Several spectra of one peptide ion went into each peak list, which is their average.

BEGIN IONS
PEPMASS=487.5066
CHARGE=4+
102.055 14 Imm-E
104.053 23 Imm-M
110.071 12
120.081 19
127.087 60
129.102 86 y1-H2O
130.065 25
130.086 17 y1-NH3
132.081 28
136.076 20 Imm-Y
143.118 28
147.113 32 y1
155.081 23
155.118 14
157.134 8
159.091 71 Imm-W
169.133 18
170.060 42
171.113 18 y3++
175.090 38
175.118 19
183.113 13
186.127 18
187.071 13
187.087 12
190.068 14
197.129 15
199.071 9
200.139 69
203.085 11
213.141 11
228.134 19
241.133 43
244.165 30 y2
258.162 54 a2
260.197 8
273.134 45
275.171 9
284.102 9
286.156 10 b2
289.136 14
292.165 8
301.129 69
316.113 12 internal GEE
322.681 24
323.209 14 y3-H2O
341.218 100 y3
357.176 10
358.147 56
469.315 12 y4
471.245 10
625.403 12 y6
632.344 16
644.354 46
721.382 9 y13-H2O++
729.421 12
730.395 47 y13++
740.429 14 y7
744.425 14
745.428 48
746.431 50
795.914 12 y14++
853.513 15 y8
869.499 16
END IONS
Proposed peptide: WVAMGEEYKLDGVKPPK (0.99)
Mods: none
Elemental formula: C90H139N21O25S
Monoisotopic mass: 1945.9972 Da
Intensity explained: 37%
Bond coverage: 10 of 16
Protein's organism: Escherichia coli

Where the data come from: Sample source (organism): Escherichia coli. The fragments were produced by HCD.